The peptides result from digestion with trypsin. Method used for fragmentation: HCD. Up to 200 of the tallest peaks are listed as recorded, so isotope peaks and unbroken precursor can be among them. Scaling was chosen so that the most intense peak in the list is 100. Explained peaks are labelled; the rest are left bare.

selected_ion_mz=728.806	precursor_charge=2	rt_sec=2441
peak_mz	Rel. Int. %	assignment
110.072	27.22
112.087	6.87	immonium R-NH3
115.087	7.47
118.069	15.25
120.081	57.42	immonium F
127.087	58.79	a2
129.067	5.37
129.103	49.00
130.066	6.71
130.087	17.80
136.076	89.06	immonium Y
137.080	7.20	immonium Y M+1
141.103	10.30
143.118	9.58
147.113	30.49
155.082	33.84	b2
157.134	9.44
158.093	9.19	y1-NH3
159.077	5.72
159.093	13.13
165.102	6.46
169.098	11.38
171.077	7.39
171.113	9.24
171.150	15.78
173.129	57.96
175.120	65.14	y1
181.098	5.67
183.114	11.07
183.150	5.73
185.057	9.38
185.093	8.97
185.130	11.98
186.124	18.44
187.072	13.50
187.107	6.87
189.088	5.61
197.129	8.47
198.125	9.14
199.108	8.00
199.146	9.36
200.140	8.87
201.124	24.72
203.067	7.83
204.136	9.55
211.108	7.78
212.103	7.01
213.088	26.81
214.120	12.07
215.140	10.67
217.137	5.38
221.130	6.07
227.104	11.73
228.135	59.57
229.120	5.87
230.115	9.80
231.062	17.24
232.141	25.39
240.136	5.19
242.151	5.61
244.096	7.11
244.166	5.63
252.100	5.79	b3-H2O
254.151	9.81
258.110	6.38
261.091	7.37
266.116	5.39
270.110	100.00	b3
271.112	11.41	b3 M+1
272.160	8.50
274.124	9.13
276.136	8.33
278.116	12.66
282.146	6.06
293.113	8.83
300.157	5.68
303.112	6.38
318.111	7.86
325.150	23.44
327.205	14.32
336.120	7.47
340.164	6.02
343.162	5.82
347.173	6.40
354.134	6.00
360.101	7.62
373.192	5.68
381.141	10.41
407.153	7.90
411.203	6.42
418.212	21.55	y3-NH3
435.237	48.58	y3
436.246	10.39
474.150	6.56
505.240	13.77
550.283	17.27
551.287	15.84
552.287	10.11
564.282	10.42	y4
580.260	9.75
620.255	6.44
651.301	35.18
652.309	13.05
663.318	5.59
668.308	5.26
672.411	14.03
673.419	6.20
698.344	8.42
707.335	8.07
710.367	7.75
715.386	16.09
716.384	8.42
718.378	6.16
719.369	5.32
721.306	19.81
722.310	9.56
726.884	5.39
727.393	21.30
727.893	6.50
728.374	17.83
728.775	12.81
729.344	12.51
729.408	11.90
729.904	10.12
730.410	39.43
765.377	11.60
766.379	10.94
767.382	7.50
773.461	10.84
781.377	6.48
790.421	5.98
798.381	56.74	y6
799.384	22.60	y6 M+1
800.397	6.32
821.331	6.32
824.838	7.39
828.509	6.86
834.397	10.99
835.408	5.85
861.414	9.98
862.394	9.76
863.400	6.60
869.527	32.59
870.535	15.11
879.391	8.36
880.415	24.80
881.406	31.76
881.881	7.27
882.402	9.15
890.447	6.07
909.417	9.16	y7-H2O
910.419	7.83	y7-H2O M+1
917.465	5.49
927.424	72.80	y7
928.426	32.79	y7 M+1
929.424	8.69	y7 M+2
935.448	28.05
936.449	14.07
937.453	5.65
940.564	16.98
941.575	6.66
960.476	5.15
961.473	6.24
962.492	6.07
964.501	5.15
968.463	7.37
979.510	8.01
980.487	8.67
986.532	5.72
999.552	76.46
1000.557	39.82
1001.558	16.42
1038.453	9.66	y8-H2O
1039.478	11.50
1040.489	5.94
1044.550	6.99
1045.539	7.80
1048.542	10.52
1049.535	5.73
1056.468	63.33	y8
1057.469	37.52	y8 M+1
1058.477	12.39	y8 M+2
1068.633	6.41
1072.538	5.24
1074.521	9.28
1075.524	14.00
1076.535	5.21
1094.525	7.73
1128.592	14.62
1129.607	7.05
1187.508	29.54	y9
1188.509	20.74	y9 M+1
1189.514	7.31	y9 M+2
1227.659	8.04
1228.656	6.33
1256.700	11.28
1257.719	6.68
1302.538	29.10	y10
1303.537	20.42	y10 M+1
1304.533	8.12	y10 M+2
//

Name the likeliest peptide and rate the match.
{"GPDMEEFSEPYR": "99%"}
Probable co-eluting peptide: GGYEITITDASDGR, charge 2, m/z 727.84; its peaks: y2 232.141, b3 278.116, y5 505.240, y8 834.397, y9 935.448